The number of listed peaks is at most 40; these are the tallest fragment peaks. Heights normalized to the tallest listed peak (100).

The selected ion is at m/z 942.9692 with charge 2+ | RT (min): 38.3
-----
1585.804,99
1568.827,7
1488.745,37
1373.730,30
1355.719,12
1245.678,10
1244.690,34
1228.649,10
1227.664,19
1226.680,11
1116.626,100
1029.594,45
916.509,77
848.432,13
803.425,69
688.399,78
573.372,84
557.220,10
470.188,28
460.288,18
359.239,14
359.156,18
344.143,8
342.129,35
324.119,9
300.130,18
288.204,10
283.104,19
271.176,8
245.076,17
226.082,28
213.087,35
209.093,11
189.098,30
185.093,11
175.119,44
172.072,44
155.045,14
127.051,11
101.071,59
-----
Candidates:
1. GNQPDEQSLIDDLTALR | firm, 99%
PTMs: none
Chemical formula: C78H129N23O31
Calculated mass: 1883.9225 Da
Mass error: +0.7 ppm
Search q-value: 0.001
Residues whose order the peaks leave open: G1-N2
Ion assignments: 101.071 imm Q, 155.045 b2-NH3, 172.072 b2, 175.119 y1, 185.093 int PD-CO, 213.087 int PD, 245.076 int DE, 271.176 y2-NH3, 283.104 b3-NH3, 288.204 y2, 300.130 b3, 324.119 int PDE-H2O, 342.129 int PDE, 344.143 int IDD, 359.239 y3, 460.288 y4, 470.188 int QPDE, 557.220 int PDEQS, 573.372 y5, 688.399 y6, 803.425 y7, 848.432 y15-H2O^2+, 916.509 y8, 1029.594 y9, 1116.626 y10, 1226.680 y11-H2O, 1227.664 y11-NH3, 1244.690 y11, 1355.719 y12-H2O, 1373.730 y12, 1488.745 y13, 1585.804 y14

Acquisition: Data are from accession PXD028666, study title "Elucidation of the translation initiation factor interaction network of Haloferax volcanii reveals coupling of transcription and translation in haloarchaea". The sample was sourced from Haloferax volcanii. The study maps the protein-protein interaction network of archaeal translation initiation factors and RNA polymerase subunits in Haloferax volcanii. N-terminally His6-tagged baits were overproduced in deletion or wild-type strains, affinity isolated under high salt, and co-isolated proteins identified by LC-MS/MS, with DHFR-overproducing and empty-vector strains as negative controls, in three biological replicates. For digestion, trypsin was used. Spectra were recorded on LTQ Orbitrap Velos using HCD fragmentation.